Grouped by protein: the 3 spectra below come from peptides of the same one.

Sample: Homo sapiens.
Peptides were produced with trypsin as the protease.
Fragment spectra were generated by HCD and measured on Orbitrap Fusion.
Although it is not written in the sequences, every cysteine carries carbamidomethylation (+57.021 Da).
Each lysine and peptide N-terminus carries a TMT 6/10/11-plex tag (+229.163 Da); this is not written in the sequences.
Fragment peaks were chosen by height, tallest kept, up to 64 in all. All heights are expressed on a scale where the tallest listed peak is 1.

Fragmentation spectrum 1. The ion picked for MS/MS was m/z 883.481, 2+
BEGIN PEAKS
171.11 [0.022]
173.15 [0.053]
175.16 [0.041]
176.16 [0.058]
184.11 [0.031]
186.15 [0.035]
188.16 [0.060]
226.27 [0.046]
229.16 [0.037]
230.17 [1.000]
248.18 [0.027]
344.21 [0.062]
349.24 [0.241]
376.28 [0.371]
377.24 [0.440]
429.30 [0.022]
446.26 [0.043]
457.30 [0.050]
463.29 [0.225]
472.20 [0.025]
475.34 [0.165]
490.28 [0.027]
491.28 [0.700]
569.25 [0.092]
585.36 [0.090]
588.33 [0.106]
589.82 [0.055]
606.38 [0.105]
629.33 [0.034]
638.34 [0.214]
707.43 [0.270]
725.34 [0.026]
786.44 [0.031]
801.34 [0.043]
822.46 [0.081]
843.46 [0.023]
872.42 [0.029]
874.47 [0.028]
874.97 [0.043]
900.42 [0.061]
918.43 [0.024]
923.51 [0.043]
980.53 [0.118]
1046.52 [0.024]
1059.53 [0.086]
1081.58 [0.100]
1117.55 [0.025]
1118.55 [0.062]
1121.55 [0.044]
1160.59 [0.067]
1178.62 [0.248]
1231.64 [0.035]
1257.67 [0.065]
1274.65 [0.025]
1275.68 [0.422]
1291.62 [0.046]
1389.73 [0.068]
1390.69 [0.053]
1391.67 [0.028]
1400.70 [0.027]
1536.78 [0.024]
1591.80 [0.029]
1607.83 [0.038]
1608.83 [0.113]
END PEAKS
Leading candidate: FNPPTGTDTMVK
Est. probability: 99%
Explained peaks: whole tag (230.17), a1 (349.24), y1 (376.28), b1 (377.24), a2 (463.29), y2 (475.34), b2 (491.28), PPTGTD internal (569.25), b3 (588.33), y9²⁺ (589.82), y3 (606.38), y10-H2O²⁺ (629.33), y10²⁺ (638.34), y4 (707.43), b5 (786.44), y5 (822.46), b6 (843.46), p-H2O²⁺ (874.47), p-NH3²⁺ (874.97), y6 (923.51), y7 (980.53), b8 (1059.53), y8 (1081.58), b9 (1160.59), y9 (1178.62), y10-H2O (1257.67), y10 (1275.68), b10 (1291.62), y11 (1389.73), b11 (1390.69)

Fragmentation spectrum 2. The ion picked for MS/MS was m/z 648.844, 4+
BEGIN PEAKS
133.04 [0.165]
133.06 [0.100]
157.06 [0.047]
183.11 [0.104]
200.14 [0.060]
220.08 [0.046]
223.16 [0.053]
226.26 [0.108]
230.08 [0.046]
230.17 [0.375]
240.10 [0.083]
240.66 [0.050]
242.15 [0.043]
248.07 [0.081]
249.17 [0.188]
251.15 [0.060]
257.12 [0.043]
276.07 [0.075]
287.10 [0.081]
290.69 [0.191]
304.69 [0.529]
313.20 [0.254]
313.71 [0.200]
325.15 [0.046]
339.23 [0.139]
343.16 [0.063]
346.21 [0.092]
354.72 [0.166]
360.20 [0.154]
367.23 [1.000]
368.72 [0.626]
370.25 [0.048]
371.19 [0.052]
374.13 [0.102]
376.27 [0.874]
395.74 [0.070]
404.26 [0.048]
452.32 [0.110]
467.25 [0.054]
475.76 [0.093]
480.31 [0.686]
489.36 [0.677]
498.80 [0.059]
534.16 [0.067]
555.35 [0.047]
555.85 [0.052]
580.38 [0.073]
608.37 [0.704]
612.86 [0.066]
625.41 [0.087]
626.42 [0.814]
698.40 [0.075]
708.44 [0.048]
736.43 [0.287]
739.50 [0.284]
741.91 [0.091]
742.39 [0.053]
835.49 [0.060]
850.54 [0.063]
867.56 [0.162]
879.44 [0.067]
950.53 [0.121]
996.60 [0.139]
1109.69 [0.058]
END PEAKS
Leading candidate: HIQQVDCSGNDLEQLHIK
Est. probability: 99%
Explained peaks: C(cam) immonium (133.04), CS-CO internal (220.08), LH-CO internal (223.16), ND internal (230.08), whole tag (230.17), b2²⁺ (240.66), IQ internal (242.15), CS internal (248.07), LH internal (251.15), QQ internal (257.12), DC internal (276.07), GND internal (287.10), b3²⁺ (304.69), y3²⁺ (313.71), a1 (339.23), QVD internal (343.16), b4-NH3²⁺ (360.20), b1 (367.23), b4²⁺ (368.72), y4²⁺ (370.25), LEQ internal (371.19), SGND internal (374.13), y1 (376.27), a2 (452.32), b6-NH3²⁺ (467.25), b6²⁺ (475.76), b2 (480.31), y2 (489.36), y6²⁺ (498.80), y7²⁺ (555.35), y7²⁺+i (555.85), b3 (608.37), y8²⁺ (612.86), y3 (626.42), y10²⁺ (698.40), a4 (708.44), b4 (736.43), y4 (739.50), y11²⁺ (741.91), b5 (835.49), y5-NH3 (850.54), y5 (867.56), y13²⁺ (879.44), b6 (950.53), y6 (996.60), y7 (1109.69)

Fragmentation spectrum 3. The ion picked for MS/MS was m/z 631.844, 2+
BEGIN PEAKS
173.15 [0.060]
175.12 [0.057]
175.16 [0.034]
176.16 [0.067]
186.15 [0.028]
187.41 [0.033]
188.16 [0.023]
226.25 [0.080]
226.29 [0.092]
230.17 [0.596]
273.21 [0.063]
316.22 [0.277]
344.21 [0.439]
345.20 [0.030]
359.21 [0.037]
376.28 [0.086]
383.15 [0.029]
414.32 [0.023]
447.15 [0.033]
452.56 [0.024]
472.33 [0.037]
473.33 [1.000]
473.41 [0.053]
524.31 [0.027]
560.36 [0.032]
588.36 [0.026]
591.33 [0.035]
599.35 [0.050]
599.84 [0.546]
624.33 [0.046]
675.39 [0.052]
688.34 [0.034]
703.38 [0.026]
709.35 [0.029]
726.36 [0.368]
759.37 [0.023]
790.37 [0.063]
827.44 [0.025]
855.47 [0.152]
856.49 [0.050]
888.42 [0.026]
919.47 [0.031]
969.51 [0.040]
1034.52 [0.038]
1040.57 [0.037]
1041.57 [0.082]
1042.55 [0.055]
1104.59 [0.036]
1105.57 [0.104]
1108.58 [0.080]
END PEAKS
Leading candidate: NPM[Oxidation]SDPK
Est. probability: 99%
Explained peaks: whole tag (230.17), a1 (316.22), b1 (344.21), y1 (376.28), PM[Oxidation]SD internal (447.15), y2 (473.33), b3-CH4SO (524.31), y3 (588.36), p-CH4SO²⁺ (599.84), y4 (675.39), b5-CH4SO (726.36), b5 (790.37), y6-CH4SO (855.47), y6 (919.47)

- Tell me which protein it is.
  Nuclear pore complex protein Nup98-Nup96 (NUP98, P52948).